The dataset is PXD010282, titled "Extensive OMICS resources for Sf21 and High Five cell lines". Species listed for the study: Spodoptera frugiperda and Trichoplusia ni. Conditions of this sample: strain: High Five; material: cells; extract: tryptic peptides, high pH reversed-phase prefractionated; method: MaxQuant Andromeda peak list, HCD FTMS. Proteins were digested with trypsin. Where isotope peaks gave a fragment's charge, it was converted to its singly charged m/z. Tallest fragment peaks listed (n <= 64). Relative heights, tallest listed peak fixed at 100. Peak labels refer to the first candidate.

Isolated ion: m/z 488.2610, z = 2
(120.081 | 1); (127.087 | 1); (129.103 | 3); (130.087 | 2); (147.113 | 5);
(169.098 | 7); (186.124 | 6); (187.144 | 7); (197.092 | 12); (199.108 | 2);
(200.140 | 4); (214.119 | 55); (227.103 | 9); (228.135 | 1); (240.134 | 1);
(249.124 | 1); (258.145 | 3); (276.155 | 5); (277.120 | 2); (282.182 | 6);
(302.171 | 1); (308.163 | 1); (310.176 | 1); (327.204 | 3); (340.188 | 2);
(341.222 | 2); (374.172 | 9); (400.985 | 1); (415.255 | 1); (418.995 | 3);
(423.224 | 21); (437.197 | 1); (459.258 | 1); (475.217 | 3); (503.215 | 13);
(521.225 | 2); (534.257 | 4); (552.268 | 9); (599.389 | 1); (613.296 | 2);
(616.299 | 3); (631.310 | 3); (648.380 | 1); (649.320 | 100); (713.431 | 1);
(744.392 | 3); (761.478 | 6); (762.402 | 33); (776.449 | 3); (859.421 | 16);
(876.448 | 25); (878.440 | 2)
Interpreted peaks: 120.08 (immonium F), 129.10 (y1-18), 130.09 (y1-17), 147.11 (y1), 186.12 (a2), 197.09 (b2-17), 199.11 (internal-PE-28), 200.14 (internal-NL-28), 214.12 (b2), 227.10 (internal-PE), 228.14 (internal-NL), 249.12 (internal-EF-28), 258.15 (y2-18), 276.16 (y2), 277.12 (internal-EF), 310.18 (b3-17), 327.20 (b3), 340.19 (internal-LPE), 374.17 (internal-PEF), 423.22 (y3), 503.22 (internal-PEFE), 534.26 (y4-18), 552.27 (y4), 631.31 (y5-18), 649.32 (y5), 744.39 (y6-18), 762.40 (y6), 859.42 (y7-17), 876.45 (y7)
Best match: VNLPEFEK, probability 0.99
Formula: C45H70N10O14 | Calculated mass: 974.5073 Da | Bonds covered: 7 of 7 | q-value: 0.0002 | From protein: FAST kinase domain-containing protein 4 (LOC113493386, A0A7E5VFX6) | Protein positions: 134-141 | Protein's organism: Trichoplusia ni | Neutral mass: 974.507 Da | Order not fixed by the main ion series: none